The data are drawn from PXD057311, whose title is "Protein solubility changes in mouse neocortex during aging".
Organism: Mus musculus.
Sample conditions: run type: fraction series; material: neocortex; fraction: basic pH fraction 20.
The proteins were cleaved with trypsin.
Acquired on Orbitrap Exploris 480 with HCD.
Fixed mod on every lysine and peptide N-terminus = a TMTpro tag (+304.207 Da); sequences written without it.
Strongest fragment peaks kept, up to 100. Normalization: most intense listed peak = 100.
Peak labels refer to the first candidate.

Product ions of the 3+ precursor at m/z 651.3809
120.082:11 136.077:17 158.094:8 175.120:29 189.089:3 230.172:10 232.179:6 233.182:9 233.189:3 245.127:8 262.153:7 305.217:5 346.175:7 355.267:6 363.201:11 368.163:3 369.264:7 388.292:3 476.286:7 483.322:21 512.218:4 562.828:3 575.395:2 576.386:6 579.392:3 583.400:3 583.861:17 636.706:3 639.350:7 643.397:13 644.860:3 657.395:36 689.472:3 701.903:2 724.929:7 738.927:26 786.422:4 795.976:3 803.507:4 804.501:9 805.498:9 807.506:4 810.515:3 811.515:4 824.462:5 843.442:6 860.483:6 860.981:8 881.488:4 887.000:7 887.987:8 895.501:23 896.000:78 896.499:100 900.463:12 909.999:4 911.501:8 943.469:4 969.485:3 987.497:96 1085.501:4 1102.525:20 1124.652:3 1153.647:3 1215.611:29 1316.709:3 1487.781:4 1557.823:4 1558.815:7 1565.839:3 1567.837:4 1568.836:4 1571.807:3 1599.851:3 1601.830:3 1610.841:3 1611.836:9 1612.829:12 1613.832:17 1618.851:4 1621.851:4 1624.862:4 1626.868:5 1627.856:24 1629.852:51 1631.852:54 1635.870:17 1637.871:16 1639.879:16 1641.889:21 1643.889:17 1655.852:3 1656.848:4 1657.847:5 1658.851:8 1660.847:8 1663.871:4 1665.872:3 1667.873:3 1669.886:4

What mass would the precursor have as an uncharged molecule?
1951.121 Da [(m/z − 1.00728) × 3].

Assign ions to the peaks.
175.120 = y1; 262.153 = y2; 363.201 = y3; 476.286 = y4; 639.350 = y5; 786.422 = y6; 843.442 = y7; 900.463 = y8; 987.497 = y9; 1102.525 = y10; 1215.611 = y11; 369.264 = b1^2; 483.322 = b3^2; 583.861 = b6^2; 657.395 = b7^2; 738.927 = b8^2; 158.094 = y1-NH3; 245.127 = y2-NH3; 346.175 = y3-NH3; 969.485 = y9-H2O; 1085.501 = y10-NH3; 368.163 = int. GFY; 120.082 = immonium F; 136.077 = immonium Y; 305.217 = tag ion

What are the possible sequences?
KLDSGGFYITSR
Probability: 0.99
Competing matches: none close

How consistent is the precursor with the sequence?
The theoretical value, m/z 651.3747, yields a relative error of +9.4 ppm.